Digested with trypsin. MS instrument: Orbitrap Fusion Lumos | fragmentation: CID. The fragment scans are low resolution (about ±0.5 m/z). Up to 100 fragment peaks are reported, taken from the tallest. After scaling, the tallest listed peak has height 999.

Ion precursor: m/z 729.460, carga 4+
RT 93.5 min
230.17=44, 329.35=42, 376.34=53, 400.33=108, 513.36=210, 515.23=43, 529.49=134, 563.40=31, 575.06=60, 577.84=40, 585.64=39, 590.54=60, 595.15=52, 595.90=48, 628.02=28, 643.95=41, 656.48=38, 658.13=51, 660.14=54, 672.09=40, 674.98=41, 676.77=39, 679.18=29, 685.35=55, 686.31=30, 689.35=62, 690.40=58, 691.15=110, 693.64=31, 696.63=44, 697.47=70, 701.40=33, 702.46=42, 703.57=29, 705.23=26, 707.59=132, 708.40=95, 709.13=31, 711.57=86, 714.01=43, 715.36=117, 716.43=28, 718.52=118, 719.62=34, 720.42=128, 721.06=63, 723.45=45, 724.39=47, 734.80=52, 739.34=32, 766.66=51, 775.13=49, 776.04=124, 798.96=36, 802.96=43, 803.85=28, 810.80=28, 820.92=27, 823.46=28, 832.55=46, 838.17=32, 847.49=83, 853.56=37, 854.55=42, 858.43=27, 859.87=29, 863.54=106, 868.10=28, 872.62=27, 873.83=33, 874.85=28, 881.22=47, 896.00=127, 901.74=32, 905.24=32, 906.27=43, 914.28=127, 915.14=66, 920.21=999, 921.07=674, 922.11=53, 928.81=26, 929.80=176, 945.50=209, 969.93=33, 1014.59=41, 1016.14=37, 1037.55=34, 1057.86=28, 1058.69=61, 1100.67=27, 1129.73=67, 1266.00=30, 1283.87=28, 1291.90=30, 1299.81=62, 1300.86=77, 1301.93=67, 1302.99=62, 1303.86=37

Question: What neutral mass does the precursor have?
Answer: Result 2913.811 Da; calc: (m/z − 1.00728) × 4.

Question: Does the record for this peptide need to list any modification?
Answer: Modified: yes (a TMT 6/10/11-plex tag on the N-terminus, a TMT 6/10/11-plex tag on K2, a TMT 6/10/11-plex tag on K3, a TMT 6/10/11-plex tag on K11 and a TMT 6/10/11-plex tag on K15).

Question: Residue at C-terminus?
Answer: Lysine, written K.

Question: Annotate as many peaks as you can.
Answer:
* 376.34 = y1
* 529.49 = b3++
* 590.54 = y3
* 715.36 = y8-H2O++
* 776.04 = b12+++
* 847.49 = b14+++
* 863.54 = b9++
* 920.21 = b10++
* 929.80 = y12++
* 1057.86 = b3

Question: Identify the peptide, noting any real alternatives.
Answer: [TMT6plex]-LK[TMT6plex]K[TMT6plex]PPTDEELK[TMT6plex]ETIK[TMT6plex]
Reliability: near certain
Not ruled out: none in contention

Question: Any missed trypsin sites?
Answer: Yes, 2: after K2 and K11.